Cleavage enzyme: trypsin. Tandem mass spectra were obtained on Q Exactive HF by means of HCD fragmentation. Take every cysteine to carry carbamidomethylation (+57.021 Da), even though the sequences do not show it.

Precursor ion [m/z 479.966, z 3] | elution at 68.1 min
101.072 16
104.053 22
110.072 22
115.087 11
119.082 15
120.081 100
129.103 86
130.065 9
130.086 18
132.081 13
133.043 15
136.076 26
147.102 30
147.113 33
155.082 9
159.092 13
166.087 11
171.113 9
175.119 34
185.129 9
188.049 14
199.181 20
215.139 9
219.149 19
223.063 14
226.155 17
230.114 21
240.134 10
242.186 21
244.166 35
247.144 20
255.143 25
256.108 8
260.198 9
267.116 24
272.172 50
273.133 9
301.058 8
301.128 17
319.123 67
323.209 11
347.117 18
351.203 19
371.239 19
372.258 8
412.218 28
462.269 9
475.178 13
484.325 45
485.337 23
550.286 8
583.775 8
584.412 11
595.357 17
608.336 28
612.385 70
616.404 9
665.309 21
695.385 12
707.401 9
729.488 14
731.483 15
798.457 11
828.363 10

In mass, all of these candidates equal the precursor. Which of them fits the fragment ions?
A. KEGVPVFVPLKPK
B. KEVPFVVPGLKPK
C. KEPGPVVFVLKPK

C, KEPGPVVFVLKPK.

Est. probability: 0.99
Annotated peaks: 120.08 = immonium F, 129.10 = y1-H2O, 130.09 = y1-NH3, 147.11 = y1, 226.16 = y2-H2O, 240.13 = b2-H2O, 244.17 = y2, 255.14 = b5^2+, 351.20 = internal PGPV, 372.26 = y3, 412.22 = b4, 485.34 = y4, 584.41 = y5, 608.34 = b6, 707.40 = b7, 731.48 = y6